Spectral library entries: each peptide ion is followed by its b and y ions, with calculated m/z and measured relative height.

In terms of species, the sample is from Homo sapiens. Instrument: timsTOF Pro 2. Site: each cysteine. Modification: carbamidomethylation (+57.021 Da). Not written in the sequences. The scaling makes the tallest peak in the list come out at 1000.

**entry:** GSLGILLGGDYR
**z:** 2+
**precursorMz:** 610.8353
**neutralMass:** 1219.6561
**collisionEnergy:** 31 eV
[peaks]
338.182:500 (y2);
510.231:326 (y4);
567.252:572 (y5);
680.336:1000 (y6);
793.420:993 (y7);
906.504:732 (y8);
963.526:254 (y9)

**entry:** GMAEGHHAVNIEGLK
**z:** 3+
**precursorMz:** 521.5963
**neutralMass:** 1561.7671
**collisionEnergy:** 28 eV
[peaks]
317.218:524 (y3);
396.166:436 (b8(2+));
445.701:116 (b9(2+));
446.261:260 (y4);
490.780:452 (y9(2+));
502.722:368 (b10(2+));
559.309:372 (y10(2+));
559.345:228 (y5);
587.820:360 (y11(2+));
652.296:512 (b13(2+));
652.341:172 (y12(2+));
673.388:308 (y6);
687.860:1000 (y13(2+));
720.288:344 (b7);
753.380:448 (y14(2+));
772.456:788 (y7);
843.493:324 (y8);
890.394:292 (b9);
980.552:376 (y9);
1004.437:148 (b10)

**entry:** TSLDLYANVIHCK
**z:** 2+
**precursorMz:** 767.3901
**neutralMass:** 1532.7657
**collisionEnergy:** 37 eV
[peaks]
302.171:660 (b3);
307.143:477 (y2);
417.198:1000 (b4);
444.202:609 (y3);
530.282:391 (b5);
557.286:427 (y4);
656.355:355 (y5);
764.383:371 (b7);
770.398:320 (y6);
841.435:325 (y7);
878.425:391 (b8);
977.494:340 (b9);
1004.498:843 (y8);
1117.582:61 (y9);
1227.637:685 (b11);
1232.609:188 (y10);
1345.693:452 (y11)

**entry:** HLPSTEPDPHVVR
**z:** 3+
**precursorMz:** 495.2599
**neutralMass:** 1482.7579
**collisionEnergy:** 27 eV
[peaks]
304.187:465 (y5(2+));
373.256:185 (y3);
410.227:581 (y7(2+));
510.315:446 (y4);
607.367:1000 (y5);
617.315:688 (y11(2+));
665.325:300 (b6);
722.394:385 (y6);
762.378:235 (b7);
819.447:477 (y7);
877.405:312 (b8);
948.490:127 (y8);
1049.537:112 (y9);
1136.569:165 (y10)

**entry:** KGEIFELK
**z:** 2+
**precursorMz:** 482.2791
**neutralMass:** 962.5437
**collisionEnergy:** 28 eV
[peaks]
260.197:842 (y2);
389.239:834 (y3);
536.308:842 (y4);
575.319:716 (b5);
649.392:646 (y5);
704.361:449 (b6);
817.445:788 (b7);
835.456:1000 (y7)

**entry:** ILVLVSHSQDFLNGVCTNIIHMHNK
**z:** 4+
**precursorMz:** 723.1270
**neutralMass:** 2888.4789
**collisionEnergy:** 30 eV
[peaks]
227.175:665 (b2);
326.244:581 (b3);
439.328:909 (b4);
634.305:1000 (y10(2+));
666.314:560 (y5);
712.350:853 (y12(2+));
769.372:783 (y13(2+));
825.914:860 (y14(2+));
891.964:461 (b16(2+));
899.448:867 (y15(2+));
977.578:713 (b9);
1006.525:566 (y8);
1064.507:524 (y18(2+));
1092.605:706 (b10);
1267.603:665 (y10);
1366.672:783 (y11)

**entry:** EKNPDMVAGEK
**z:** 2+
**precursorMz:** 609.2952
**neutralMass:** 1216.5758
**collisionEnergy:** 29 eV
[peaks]
258.145:608 (b2);
372.188:482 (b3);
404.214:818 (y4);
503.282:252 (y5);
584.267:552 (b5);
634.323:615 (y6);
749.350:490 (y7);
814.376:357 (b7);
846.403:1000 (y8);
960.445:881 (y9)

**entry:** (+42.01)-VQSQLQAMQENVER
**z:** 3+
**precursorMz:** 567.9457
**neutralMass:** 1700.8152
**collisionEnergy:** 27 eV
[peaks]
259.140:220 (y4(2+));
387.691:150 (y6(2+));
485.235:154 (b4);
517.273:531 (y4);
646.315:741 (y5);
774.374:1000 (y6);
797.415:34 (b7);
928.456:344 (b8);
1185.557:67 (b10)

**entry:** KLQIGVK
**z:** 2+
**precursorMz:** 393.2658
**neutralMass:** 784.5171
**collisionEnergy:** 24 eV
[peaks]
242.186:428 (b2);
303.203:1000 (y3);
370.245:739 (b3);
416.287:479 (y4);
540.350:471 (b5);
544.345:529 (y5);
639.419:630 (b6);
657.429:975 (y6)

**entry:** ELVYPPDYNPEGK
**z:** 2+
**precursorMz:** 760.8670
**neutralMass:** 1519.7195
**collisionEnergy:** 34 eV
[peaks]
243.134:372 (b2);
342.202:710 (b3);
430.230:405 (y4);
505.266:212 (b4);
919.416:253 (y8);
1016.468:1000 (y9);
1091.504:286 (b9);
1179.532:212 (y10);
1278.600:145 (y11);
1317.600:33 (b11)